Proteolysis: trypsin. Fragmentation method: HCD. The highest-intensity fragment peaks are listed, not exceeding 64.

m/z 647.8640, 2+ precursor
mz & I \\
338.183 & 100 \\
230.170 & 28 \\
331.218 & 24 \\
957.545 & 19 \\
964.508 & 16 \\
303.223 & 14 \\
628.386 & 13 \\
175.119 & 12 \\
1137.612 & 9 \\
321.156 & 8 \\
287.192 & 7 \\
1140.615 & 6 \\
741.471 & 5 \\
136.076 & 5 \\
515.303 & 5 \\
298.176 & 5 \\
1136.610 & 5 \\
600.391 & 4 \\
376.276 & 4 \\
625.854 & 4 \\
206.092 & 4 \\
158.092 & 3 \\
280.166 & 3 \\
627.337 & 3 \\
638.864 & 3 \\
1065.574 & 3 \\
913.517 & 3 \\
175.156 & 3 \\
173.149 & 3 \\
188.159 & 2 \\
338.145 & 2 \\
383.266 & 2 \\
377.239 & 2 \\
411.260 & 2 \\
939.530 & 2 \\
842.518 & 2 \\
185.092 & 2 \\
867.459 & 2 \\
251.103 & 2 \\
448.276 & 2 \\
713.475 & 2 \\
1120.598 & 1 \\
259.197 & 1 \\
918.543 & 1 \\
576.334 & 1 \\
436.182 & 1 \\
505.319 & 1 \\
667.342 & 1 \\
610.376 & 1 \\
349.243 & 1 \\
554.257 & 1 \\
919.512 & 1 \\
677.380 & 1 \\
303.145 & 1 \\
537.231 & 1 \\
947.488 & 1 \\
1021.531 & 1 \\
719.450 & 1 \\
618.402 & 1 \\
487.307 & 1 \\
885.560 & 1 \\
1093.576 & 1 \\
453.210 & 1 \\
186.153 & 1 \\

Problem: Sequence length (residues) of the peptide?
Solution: It contains 9 residues.

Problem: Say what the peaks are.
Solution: y1 +R (175.119), y2 +Y (338.183), y3 +D (453.210), y4 +T (554.257), y5 +I (667.342), y7 +SL (867.459), y8 +P (964.508), b1 +[TMT6plex]-T (331.218), b3 +PS (515.303), b4 +L (628.386), b5 +I (741.471), b6 +T (842.518), b7 +D (957.545), y1-NH3 (158.092), y2-NH3 (321.156), y3-NH3 (436.182), y4-NH3 (537.231), y8-NH3 (947.488), b4-H2O (610.376), b7-H2O (939.530), a1 (303.223), a3 (487.307), a4 (600.391), a5 (713.475), prec-H2O^2 (638.864), int(PS) (185.092), int(PSL-H2O) (280.166), int(PSL) (298.176), int(PSLI) (411.260), int(PSLITD) (627.337), immonium Y (136.076), intact tag (230.170)

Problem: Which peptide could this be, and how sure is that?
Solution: [TMT6plex]-TPSLITDYR
Est. probability: 99%

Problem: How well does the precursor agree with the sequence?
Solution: From the calculated m/z, 647.8639, an error of +0.2 ppm follows.

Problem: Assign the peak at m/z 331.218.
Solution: Ion: b1. m/z: 331.218. Corresponds to the first residue (T), charge 1+.

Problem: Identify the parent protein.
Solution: DNA topoisomerase 2-alpha (Top2a, Q01320, Mus musculus), residues 949 to 957.